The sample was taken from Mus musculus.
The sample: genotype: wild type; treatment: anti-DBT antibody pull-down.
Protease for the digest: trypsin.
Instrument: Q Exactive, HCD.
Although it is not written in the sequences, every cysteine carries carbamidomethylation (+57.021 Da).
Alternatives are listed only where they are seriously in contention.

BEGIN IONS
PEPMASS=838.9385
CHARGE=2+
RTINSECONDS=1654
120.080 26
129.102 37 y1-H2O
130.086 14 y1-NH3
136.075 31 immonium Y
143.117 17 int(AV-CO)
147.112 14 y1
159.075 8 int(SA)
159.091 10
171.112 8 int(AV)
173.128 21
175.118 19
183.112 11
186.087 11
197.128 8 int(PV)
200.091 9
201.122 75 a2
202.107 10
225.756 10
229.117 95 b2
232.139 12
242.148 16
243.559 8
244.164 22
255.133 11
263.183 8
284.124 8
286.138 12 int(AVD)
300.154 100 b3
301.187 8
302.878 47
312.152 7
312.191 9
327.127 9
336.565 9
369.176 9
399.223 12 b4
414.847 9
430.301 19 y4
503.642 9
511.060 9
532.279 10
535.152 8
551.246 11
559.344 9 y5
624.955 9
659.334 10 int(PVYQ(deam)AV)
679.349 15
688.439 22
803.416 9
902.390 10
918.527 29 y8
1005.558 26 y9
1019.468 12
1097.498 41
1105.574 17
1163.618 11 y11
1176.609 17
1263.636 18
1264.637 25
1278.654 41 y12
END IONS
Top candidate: DLAVDSASPVYQ(deam)AVIK, probability 99%
Modified residues: deamidation on Q12
Formula: C75H121N17O26
Calculated mass: 1675.8669 Da
Mass error: -2.6 ppm
Cleavages seen: 9 of 15
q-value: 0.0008
Protein's organism: Mus musculus
Residues the ladder does not order: D1-L2, S6-A7, P9-Y11, A13-I15